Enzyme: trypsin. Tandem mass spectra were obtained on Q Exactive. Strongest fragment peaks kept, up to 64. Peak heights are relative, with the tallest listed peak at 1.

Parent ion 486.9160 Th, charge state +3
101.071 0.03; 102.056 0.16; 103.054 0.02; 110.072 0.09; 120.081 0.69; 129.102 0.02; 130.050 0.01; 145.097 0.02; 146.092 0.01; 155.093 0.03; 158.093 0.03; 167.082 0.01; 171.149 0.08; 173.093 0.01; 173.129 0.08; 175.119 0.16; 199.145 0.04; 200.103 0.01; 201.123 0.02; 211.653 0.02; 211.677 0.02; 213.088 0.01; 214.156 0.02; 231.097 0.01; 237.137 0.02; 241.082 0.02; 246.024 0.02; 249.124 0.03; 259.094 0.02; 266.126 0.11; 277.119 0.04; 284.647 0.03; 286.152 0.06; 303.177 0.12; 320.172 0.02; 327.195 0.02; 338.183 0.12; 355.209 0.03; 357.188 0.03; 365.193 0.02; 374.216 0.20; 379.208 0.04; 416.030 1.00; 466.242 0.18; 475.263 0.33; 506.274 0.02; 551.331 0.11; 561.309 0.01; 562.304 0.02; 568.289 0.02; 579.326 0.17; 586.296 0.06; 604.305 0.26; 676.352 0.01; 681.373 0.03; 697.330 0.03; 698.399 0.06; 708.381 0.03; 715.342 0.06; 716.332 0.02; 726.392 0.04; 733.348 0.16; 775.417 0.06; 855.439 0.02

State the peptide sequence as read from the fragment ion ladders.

The 3+ precursor at m/z 486.9160 corresponds to a neutral mass of 1457.726 Da.

y series, read from the C-terminus, starting from water plus a proton (19.018):
y1 175.119: +156.101 = R
y2 303.177: +128.058 = Q
y3 374.216: +71.039 = A
y4 475.263: +101.047 = T
y5 604.305: +129.042 = E
y6 733.348: +129.043 = E
MH+ - last y ion: 725.39 = unidentified residues

In the b series, reading runs from the N-terminus and begins at a proton (1.007):
b2 201.123: +200.116 = a mass that would fit L/I + S, or T + V
b3 338.183: +137.060 = H
b4 466.242: +128.059 = Q
b5 579.326: +113.084 = L/I
b6 726.392: +147.066 = F
b7 855.439: +129.047 = E

Combined: [gap 200.116]HQLFEETAQR. These steps give only the mass of each gap. L = Leu or Ile.

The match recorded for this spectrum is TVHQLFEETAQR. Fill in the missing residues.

The gap of 200.116 is TV, calculated 200.116.
The peptide's calculated mass is 1457.726 Da.

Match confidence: 0.99
Assigned peaks: 175.119 y(1), 303.177 y(2), 374.216 y(3), 475.263 y(4), 604.305 y(5), 733.348 y(6), 201.123 b(2), 338.183 b(3), 466.242 b(4), 579.326 b(5), 726.392 b(6), 855.439 b(7), 158.093 y(1)-NH3, 286.152 y(2)-NH3, 357.188 y(3)-NH3, 586.296 y(5)-H2O, 715.342 y(6)-H2O, 320.172 b(3)-H2O, 562.304 b(5)-NH3, 708.381 b(6)-H2O, 173.129 a(2), 551.331 a(5), 698.399 a(6), 145.097 int(TA-CO), 173.093 int(TA), 200.103 int(AQ), 213.088 int(ET-H2O), 231.097 int(ET), 237.137 int(VH), 241.082 int(EE-H2O), 249.124 int(FE-CO), 259.094 int(EE), 266.126 int(HQ), 277.119 int(FE), 365.193 int(VHQ), 379.208 int(HQL), 101.071 immonium Q, 102.056 immonium E, 110.072 immonium H, 120.081 immonium F